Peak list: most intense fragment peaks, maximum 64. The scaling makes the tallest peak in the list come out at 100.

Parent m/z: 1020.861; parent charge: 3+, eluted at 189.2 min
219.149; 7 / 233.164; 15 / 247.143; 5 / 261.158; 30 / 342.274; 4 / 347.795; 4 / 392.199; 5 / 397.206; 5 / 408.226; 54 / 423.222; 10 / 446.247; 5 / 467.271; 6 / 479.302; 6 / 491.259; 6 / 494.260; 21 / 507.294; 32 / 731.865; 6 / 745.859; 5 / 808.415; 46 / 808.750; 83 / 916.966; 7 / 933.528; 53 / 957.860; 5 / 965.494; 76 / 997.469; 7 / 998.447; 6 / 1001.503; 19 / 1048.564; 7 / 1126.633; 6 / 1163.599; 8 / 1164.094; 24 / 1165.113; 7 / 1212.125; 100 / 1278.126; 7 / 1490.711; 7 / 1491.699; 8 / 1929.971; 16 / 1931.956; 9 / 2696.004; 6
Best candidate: FIFVMPPVEAPPPSLHAC(cam)HPPPWLAPR (confidence 90%)
Mods: carbamidomethylation on C18; Calculated monoisotopic mass: 3059.5666 Da; Share of listed intensity explained: 62%; Backbone bonds with an ion: 8 of 26; Source protein: Helicase SRCAP (SRCAP, Q6ZRS2); Position in protein: 1976-2002; Protein's organism: Homo sapiens; Neutral mass: 3059.561 Da
Peak annotations: 1212.125 is y22(2+); 965.494 is y17(2+); 408.226 is b3; 933.528 is y8; 507.294 is b4; 261.158 is b2; 494.260 is PPVEA internal; 1929.971 is y17; 233.164 is a2; 423.222 is PPVE internal; 1163.599 is y21(2+); 916.966 is y16(2+); 219.149 is FV-CO internal; 467.271 is y8(2+); 479.302 is a4; 397.206 is PVEA internal; 247.143 is FV internal

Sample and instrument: The sample derives from Homo sapiens. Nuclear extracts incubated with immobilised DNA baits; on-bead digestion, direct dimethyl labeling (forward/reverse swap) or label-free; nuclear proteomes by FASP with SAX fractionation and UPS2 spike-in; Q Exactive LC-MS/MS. Sample details: strain: K562; treatment: none (nuclear proteome); extract: nuclear extract, FASP digest; method: label-free, SAX fractionation; fraction: SAX pH 4. Proteolysis was carried out with trypsin. The peptide ions were fragmented by HCD.